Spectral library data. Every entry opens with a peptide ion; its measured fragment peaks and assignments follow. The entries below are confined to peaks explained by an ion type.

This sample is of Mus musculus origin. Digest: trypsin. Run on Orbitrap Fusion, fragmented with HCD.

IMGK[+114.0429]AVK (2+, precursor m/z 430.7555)
-----
(104.053, 5.4%) = Imm-M
(129.102, 10.6%) = y(1)-18
(130.086, 8.1%) = y(1)-17
(147.113, 14.7%) = y(1)
(217.137, 62.2%) = a(2)
(245.132, 4.8%) = b(2)
(246.181, 6.5%) = y(2)
(300.167, 5.5%) = int. GK[+114.0429]
(314.182, 6.2%) = int. K[+114.0429]A
(317.219, 19.3%) = y(3)
(371.204, 20.2%) = int. GK[+114.0429]A
(413.251, 9.4%) = int. K[+114.0429]AV
(470.271, 16.5%) = int. GK[+114.0429]AV
(502.246, 20.8%) = int. MGK[+114.0429]A
(544.293, 2.1%) = b(4)
(559.357, 17.4%) = y(4)
(616.378, 100.0%) = y(5)
(747.419, 80.8%) = y(6)
-----
Confidence in the match: 0.99

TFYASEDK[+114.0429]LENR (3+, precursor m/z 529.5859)
-----
(120.081, 21.2%) = Imm-F
(136.076, 50.3%) = Imm-Y
(175.119, 20.2%) = y(1)
(207.113, 23.2%) = int. YA-28
(217.080, 4.4%) = int. SE
(221.128, 100.0%) = a(2)
(235.107, 15.3%) = int. YA
(249.123, 17.6%) = b(2)
(272.136, 5.2%) = y(2)-17
(289.162, 20.7%) = y(2)
(418.204, 23.6%) = y(3)
(531.287, 31.5%) = y(4)
(552.768, 12.1%) = y(8)^2+
(588.285, 8.6%) = y(9)^2+
(660.811, 5.5%) = y(10)-18^2+
(773.422, 15.5%) = y(5)
(888.448, 21.4%) = y(6)
(1017.497, 13.3%) = y(7)
(1104.526, 36.2%) = y(8)
(1175.558, 8.8%) = y(9)
-----
Confidence in the match: 0.99

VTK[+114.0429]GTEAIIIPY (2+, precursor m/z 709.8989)
-----
(182.081, 1.0%) = y(1)
(279.134, 100.0%) = y(2)
(392.218, 3.9%) = y(3)
(401.211, 2.0%) = b(7)^2+
(425.251, 1.4%) = b(3)-18
(443.261, 1.8%) = b(3)
(530.258, 1.2%) = int. K[+114.0429]GTE
(712.364, 1.4%) = b(6)-18
(730.377, 2.1%) = b(6)
(783.402, 2.6%) = b(7)-18
(801.410, 10.9%) = b(7)
(886.500, 2.7%) = a(8)
(896.485, 6.3%) = b(8)-18
(914.494, 23.7%) = b(8)
(999.586, 1.9%) = a(9)
(1009.569, 5.3%) = b(9)-18
(1027.578, 16.4%) = b(9)
(1140.664, 6.0%) = b(10)
-----
Confidence in the match: 0.99